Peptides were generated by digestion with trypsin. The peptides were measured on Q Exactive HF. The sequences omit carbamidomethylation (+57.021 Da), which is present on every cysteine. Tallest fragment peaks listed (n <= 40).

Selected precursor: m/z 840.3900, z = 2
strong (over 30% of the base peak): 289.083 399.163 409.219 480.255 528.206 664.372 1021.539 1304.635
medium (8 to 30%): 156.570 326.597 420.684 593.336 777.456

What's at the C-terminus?
Arginine, i.e. R.

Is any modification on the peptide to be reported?
Yes (acetylation on the N-terminus).

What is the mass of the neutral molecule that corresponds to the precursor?
1678.765 Da, where the mass equals 2 times (m/z − 1.00728).

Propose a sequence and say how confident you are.
(+42.01)-MDSPWDELALAFSR
Probability correct: 99%

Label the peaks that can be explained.
289.083: b2, 399.163: internal PWD, 409.219: y3, 480.255: y4, 528.206: internal PWDE, 593.336: y5, 664.372: y6, 777.456: y7

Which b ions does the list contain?
b2.

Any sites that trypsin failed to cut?
No missed sites.

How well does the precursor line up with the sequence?
The error is -0.4 ppm relative to the theoretical m/z of 840.3903.

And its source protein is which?
Trimeric intracellular cation channel type B (TMEM38B, Q9NVV0), residues 1 to 14.